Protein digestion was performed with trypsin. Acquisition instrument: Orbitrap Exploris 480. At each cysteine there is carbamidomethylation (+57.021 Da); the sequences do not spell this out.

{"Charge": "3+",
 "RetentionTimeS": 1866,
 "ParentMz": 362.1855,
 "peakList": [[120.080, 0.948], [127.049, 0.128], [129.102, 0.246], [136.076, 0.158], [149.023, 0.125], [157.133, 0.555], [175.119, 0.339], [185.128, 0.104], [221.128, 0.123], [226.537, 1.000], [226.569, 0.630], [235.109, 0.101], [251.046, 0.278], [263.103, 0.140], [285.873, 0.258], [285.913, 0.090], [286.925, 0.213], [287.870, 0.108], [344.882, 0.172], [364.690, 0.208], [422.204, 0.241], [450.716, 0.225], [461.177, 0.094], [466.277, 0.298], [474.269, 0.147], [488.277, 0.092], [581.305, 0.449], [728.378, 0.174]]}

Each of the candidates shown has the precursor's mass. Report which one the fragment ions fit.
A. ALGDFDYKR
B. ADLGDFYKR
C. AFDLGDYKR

Answer: A

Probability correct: 0.99
Ions assigned:
immonium F	120.08
a(2)	157.13
y(4)	581.31
y(1)	175.12
y(3)	466.28
y(6)++	422.20
y(7)++	450.72
y(5)++	364.69
y(5)	728.38
immonium Y	136.08
internal DF	263.10
b(2)	185.13
internal DF-CO	235.11